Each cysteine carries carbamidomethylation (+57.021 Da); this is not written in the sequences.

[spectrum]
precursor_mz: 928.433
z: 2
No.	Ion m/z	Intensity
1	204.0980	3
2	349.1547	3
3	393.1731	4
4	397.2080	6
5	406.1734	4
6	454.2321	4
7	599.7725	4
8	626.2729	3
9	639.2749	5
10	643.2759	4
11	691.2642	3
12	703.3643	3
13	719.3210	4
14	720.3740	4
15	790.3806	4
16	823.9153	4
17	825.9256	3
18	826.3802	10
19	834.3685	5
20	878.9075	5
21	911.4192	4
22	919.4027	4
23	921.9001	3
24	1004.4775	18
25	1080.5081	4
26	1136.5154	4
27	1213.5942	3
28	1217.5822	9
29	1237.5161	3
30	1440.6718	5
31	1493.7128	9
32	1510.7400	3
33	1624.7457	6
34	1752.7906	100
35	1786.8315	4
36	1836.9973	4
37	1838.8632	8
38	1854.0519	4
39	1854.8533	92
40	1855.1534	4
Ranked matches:
  EFAAGYNVK[hydroxyisobutyryl]FDMYSK - 0.35
Measured neutral mass: 1854.851 Da
Annotated peaks:
| m/z | ion |
|---|---|
| 1004.48 | y7 |
| 1217.58 | y9 |
| 397.21 | y3 |
| 834.37 | b8-H2O |
| 639.27 | b6 |
| 643.28 | y5 |
| 790.38 | y13²⁺ |
| 1213.59 | b10 |

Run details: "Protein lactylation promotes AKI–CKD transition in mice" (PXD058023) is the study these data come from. Sample source (organism): Mus musculus. Sample details: material: kidney. Proteolytic enzyme: trypsin. Instrument for these spectra: timsTOF Pro. Note that fragments of known charge are reported as if singly charged.